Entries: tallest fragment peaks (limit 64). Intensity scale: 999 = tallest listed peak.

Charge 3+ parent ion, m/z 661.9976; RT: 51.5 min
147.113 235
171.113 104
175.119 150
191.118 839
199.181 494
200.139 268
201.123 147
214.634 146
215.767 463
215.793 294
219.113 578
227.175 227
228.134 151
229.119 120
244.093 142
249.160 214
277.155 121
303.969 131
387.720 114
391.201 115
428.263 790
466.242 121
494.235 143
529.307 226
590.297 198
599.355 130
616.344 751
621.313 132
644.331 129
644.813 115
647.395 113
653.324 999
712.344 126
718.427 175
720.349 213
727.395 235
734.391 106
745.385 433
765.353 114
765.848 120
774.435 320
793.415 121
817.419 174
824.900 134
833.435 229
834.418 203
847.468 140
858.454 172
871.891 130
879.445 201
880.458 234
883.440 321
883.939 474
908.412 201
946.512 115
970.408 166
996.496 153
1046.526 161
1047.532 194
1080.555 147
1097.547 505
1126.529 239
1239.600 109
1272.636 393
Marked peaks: {"428.263": "y4", "214.634": "y4(2+)", "529.307": "y5 +T", "616.344": "y6 +S", "745.385": "y7 +E", "1272.636": "y12", "883.440": "y16(2+)", "219.113": "b2 +AF", "712.344": "b6", "1126.529": "b10", "1239.600": "b11 +L", "824.900": "y15-H2O(2+)", "191.118": "a2", "494.235": "internal VEQH", "883.939": "y16(2+) M+1"}
Potential peptides:
1. AFVEQHPTTDLESTPGRV (highly likely)
Mods: none
Chemical formula: C86H134N24O30
Monoisotopic mass: 1982.9698 Da
Mass error: +0.6 ppm
Explained intensity: 36%
Backbone bonds with an ion: 7 of 17
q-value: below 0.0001
Source protein: Neutrophil cytosol factor 2 (NCF2, O77775)
Species: Bos taurus
Neutral mass: 1982.971 Da
Residues whose order the peaks leave open: A1-F2, V3-H6, P7-D10, P15-V18
Likely interfering peptide: LITYLDQTTQK, 2+, precursor 662.36. Ions: y1 147.113, b2 227.175, y6 720.349, y7 833.435, y8 996.496, y9 1097.547

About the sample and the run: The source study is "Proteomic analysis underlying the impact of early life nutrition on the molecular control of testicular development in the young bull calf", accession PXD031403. Origin (species): Bos taurus. Conditions of this sample: material: testes parenchyma. Digestion protease: trypsin. Instrument and fragmentation method: Q Exactive, HCD.